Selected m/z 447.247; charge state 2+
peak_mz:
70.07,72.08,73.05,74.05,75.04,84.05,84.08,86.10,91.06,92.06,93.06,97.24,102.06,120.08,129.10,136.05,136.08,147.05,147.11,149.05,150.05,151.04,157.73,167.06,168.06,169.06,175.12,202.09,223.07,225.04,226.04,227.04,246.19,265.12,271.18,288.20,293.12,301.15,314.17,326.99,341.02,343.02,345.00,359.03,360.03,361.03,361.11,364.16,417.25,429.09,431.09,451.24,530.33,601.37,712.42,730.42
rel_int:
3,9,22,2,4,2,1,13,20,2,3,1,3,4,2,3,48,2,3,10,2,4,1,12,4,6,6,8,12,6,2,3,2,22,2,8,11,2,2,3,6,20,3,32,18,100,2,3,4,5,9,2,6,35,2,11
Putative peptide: YEALELR (0.99)
Modifications: none; Formula: C40H64N10O13; Monoisotopic mass: 892.4654 Da; Intensity explained: 32%; Backbone bonds with an ion: 6 of 6; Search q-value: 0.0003; Residues the ladder does not order: none
Fragment ions:
immonium Y 136.08
y5 601.37
a2 265.12
immonium L/I 86.10
y6 730.42
b2 293.12
y2 288.20
y4 530.33
y1 175.12
y3 417.25
immonium E 102.06
b3 364.16
immonium E-H2O 84.05
y2-NH3 271.18

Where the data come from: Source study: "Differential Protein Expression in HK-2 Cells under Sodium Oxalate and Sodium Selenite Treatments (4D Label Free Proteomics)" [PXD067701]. The sample was taken from Homo sapiens. Peptides were generated by digestion with trypsin. Instrument: Q Exactive; fragmentation: HCD.